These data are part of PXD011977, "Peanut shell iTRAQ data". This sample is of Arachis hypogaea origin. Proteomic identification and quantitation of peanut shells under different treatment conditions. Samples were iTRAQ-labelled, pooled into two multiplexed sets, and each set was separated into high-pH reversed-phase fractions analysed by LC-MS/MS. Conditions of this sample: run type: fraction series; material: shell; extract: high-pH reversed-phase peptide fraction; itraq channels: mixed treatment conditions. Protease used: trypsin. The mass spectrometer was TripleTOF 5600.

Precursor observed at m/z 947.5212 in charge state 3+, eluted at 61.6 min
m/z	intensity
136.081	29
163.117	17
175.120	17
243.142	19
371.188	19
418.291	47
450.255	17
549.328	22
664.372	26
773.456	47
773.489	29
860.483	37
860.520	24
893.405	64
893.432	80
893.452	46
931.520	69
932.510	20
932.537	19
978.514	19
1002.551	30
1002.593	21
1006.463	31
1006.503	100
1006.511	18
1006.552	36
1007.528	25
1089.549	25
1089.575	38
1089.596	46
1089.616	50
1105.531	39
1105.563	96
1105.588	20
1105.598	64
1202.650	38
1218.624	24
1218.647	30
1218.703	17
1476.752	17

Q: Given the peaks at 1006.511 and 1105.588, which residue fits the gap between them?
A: A difference of 99.077 is observed; it matches valine (V), residue mass 99.068.

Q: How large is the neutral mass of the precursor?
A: M = (m/z − 1.00728) × 3 = 2839.542 Da.

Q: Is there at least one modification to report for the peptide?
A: Yes, this peptide has an iTRAQ 8-plex tag on the N-terminus.

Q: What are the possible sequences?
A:
#1 (+304.21)-LMDNDLVLEQYLSAASPLLAGFR (0.99)

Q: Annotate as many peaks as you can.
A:
  175.12 y1
  773.46 y7
  860.48 y8
  931.52 y9
  1002.55 y10
  1089.60 y11
  418.29 b1
  549.33 b2
  664.37 b3
  893.43 b5
  1006.51 b6
  1105.59 b7
  1218.65 b8
  1476.75 y14-17
  978.51 a6
  371.19 int LEQ

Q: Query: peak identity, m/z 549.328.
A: What appears at m/z 549.328 is b2, namely the first 2 residues (LM), charge 1+.

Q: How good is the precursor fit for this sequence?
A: Theory gives m/z 947.5105; the error is then +11.3 ppm.

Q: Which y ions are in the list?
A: y1, y7, y8, y9, y10 and y11.

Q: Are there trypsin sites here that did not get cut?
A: Missed sites: 0.